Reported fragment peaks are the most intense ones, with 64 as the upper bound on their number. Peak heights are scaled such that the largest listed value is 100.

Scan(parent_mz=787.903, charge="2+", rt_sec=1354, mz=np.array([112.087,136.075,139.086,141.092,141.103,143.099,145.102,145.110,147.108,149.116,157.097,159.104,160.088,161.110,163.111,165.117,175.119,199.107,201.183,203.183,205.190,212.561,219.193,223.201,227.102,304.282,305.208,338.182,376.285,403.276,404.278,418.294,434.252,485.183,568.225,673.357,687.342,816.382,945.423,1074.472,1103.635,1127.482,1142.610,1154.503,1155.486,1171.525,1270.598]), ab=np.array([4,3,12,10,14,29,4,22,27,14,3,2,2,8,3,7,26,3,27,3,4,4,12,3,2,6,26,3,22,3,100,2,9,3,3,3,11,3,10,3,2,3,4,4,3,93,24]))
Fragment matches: 112.09 = imm(R-NH3) | 136.08 = imm(Y) | 175.12 = y1 | 199.11 = int PE-CO | 227.10 = int PE | 338.18 = y2 | 376.29 = a1 | 404.28 = b1 | 485.18 = int PEEE | 687.34 = y5 | 816.38 = y6 | 945.42 = y7 | 1074.47 = y8 | 1154.50 = y9-NH3 | 1171.53 = y9
Interpretation: (itraq8)-VPEEETFTYR
Confidence in the match: almost certain, 99%
Modified residues: an iTRAQ 8-plex tag on the N-terminus | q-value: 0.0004 | Source protein: Vesicle amine transport 1 (A0A3Q1EEF1) | Location: 55-64 | Protein's organism: Acanthochromis polyacanthus | Measured neutral mass: 1573.791 Da | Stretches of unproven order: T6-T8

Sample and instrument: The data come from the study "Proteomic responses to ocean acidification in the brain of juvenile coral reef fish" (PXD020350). The analysed material came from Acanthochromis polyacanthus. Protease: trypsin. Tandem mass spectra were obtained on Q Exactive HF.